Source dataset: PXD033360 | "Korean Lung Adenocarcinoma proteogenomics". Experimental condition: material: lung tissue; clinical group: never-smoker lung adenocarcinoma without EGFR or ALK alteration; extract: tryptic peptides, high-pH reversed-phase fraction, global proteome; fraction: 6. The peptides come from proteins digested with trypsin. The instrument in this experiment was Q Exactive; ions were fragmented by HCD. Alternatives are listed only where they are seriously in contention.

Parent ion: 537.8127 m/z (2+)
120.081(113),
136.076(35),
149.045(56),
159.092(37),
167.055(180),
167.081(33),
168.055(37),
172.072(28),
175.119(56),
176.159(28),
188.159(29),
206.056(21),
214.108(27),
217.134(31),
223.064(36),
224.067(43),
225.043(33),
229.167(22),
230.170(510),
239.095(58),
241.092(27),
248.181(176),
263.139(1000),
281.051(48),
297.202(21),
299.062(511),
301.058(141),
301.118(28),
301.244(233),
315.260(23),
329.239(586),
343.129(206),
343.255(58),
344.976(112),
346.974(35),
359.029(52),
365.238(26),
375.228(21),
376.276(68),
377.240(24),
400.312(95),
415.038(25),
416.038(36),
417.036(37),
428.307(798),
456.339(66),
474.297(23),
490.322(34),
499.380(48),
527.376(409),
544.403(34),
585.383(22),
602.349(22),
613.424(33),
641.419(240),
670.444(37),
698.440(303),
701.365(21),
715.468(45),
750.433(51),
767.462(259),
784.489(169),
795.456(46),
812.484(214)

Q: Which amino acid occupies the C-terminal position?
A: Phenylalanine, written F.

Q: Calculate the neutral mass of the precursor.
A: The value is 1073.611 Da, the product of (m/z − 1.00728) and 2.

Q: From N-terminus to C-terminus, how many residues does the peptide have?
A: Length: 8 residues.

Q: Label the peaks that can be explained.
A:
y2	263.139
b1	329.239
b2	428.307
b3	527.376
b4	641.419
b5	698.440
b6	812.484
b6-NH3	795.456
a1	301.244
a2	400.312
a3	499.380
a4	613.424
a5	670.444
a6	784.489
int NG	172.072
imm(F)	120.081
tag ion	230.170

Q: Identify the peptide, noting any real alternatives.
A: (+229.16)-VVVNGNPF 98%